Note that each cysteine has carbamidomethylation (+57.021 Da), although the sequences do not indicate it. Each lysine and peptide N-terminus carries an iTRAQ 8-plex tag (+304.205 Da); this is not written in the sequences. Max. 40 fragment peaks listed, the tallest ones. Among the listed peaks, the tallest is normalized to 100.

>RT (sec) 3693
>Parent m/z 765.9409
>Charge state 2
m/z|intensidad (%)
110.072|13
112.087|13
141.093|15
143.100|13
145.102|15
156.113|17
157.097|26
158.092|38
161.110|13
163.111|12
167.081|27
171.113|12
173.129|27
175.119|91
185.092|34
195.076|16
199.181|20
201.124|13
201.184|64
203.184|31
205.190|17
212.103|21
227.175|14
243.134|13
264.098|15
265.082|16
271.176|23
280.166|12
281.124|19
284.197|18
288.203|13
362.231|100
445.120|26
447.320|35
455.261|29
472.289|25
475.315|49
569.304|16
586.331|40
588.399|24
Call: GLLLEDNPSIR
How sure: secure
Chemical formula: C60[13C]7H115N18[15N]O21 | Calculated mass: 1529.8720 Da | Backbone bonds with an ion: 7 of 10 | Neutral mass: 1529.867 Da | Residues the ladder does not order: L4-D6, P8-S9
Annotated peaks: y1 175.119, y2 288.203, y4 472.289, y5 586.331, b1 362.231, b2 475.315, b3 588.399, y1-NH3 158.092, y2-NH3 271.176, y4-NH3 455.261, y5-NH3 569.304, a2 447.320, PS-CO internal 157.097, PS-H2O internal 167.081, SI-CO internal 173.129, PS internal 185.092, LL-CO internal 199.181, SI internal 201.124, NP internal 212.103, LL internal 227.175, LE internal 243.134, Imm-R-NH3 112.087

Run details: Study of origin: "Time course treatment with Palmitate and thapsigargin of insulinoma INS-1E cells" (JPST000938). Species sampled: Rattus rattus. The sample: material: INS-1E insulinoma cells; strain: INS-1E. The protease here was trypsin. Which instrument and fragmentation? LTQ Orbitrap Velos and HCD.